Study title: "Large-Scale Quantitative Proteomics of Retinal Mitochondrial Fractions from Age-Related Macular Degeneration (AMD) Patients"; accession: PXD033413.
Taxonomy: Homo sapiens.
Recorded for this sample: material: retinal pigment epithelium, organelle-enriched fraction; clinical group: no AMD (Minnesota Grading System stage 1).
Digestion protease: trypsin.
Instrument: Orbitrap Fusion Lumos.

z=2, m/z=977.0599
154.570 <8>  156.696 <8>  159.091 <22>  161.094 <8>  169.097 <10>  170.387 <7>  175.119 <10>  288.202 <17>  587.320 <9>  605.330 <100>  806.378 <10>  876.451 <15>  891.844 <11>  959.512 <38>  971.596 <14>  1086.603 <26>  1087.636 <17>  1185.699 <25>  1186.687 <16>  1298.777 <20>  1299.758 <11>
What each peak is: {"y1": 175.119, "y2": 288.202, "y9": 971.596, "y10": 1086.603, "y11": 1185.699, "y12": 1298.777, "imm(W)": 159.091}
Sequence: LVWQQLVDTAALVIDLR, probable, 90%
PTMs: none
Chemical formula: C90H149N23O25
Matched intensity: 33%
Bonds covered: 6 of 16
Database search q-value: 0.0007
Protein: Retinol-binding protein 3 (RBP3, P10745)
Organism: Homo sapiens
Observed mass: 1952.105 Da